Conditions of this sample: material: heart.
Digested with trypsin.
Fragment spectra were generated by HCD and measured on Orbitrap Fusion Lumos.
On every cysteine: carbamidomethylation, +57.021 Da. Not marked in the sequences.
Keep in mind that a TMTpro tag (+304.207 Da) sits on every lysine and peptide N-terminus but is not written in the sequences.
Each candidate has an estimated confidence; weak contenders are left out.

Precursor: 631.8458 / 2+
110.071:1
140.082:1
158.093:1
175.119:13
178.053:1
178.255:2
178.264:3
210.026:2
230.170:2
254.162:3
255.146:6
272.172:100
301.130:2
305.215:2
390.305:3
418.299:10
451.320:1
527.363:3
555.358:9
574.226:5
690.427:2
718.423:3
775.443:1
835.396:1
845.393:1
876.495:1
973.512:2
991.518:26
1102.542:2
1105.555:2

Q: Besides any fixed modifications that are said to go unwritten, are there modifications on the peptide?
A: No modification to report.

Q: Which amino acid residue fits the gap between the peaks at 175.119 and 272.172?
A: Gap: 97.053 | Match: proline (P) | Residue mass: 97.053

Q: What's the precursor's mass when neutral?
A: 1261.677 Da = 2 × (m/z − 1.00728).

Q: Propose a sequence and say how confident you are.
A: LHYGTDPR - almost certain, 99%

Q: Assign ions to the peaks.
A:
272.172 → y(2)
991.518 → b(6)
175.119 → y(1)
418.299 → b(1)
555.358 → b(2)
255.146 → y(2)-NH3
718.423 → b(3)
390.305 → a(1)
254.162 → y(2)-H2O
527.363 → a(2)
305.215 → tag ion
690.427 → a(3)
301.130 → int HY
973.512 → b(6)-H2O
110.071 → Imm-H
158.093 → y(1)-NH3
876.495 → b(5)
845.393 → y(7)
775.443 → b(4)

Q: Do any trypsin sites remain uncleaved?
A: No site was missed.

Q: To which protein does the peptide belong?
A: FAD synthase (Flad1, Q8R123), residues 134 to 141.